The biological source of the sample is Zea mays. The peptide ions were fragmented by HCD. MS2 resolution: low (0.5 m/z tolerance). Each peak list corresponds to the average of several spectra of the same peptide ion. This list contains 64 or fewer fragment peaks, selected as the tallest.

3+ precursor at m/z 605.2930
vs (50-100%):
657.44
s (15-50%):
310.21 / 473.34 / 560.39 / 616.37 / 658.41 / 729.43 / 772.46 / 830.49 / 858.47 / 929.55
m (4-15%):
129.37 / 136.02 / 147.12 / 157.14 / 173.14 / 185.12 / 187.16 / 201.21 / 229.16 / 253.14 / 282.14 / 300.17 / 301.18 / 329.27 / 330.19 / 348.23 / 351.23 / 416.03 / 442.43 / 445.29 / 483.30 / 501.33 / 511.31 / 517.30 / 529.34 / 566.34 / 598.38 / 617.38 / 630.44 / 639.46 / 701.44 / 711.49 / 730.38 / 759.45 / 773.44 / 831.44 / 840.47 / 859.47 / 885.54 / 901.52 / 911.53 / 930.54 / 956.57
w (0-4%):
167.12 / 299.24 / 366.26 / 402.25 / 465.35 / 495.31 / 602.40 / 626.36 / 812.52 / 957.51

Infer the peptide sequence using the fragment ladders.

The uncharged mass of the precursor at m/z 605.2930 (3+) is 1812.857 Da.

The y ions, taken from the C-terminus, build up from water plus a proton (19.018):
y1 147.12: +128.10 = K/Q
y2 310.21: +163.09 = Y
y3 473.34: +163.13 = Y
y4 560.39: +87.05 = S
y5 657.44: +97.05 = P
y6 772.46: +115.02 = D
y7 885.54: +113.08 = L/I
y8 956.57: +71.03 = A
From the final y ion to the whole peptide (MH+): 857.29 = an unread stretch

Beginning at a proton (1.007), read the b ions from the N-terminus:
b2 201.21: +200.20 = a mass that would fit A + E, or C + P, or L/I + S, or T + V
b4 501.33: +300.12 = a mass that would fit H + Y, or N + W
b5 616.37: +115.04 = D
b6 729.43: +113.06 = L/I
b8 929.55: +200.12 = a mass that would fit A + E, or C + P, or L/I + S, or T + V

Joining the ladders at b 729.43 and y 956.57: 128.87 = E

The steps fix <200.20><300.12>DLEALDPSYY(K/Q), where a mass stands for residues that they leave open. Each L may be isoleucine.

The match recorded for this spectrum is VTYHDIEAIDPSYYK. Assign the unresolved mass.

The gap of 200.20 is VT, calculated 200.116.
The gap of 300.12 is YH, calculated 300.122.
Its calculated mass is 1812.857 Da, and the precursor gives 1812.857.

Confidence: firm
Peak labels: 147.12 y1, 173.14 a2, 201.21 b2, 310.21 y2, 329.27 y5^2, 465.35 b8^2, 473.34 y3, 483.30 b4-H2O, 501.33 b4, 560.39 y4, 598.38 b5-H2O, 616.37 b5, 617.38 b5 13C, 639.46 y5-H2O, 657.44 y5, 658.41 y5 13C, 701.44 a6, 711.49 b6-H2O, 729.43 b6, 730.38 b6 13C, 772.46 y6, 773.44 y6 13C, 840.47 b7-H2O, 885.54 y7, 911.53 b8-H2O, 929.55 b8, 930.54 b8 13C, 956.57 y8, 957.51 y8 13C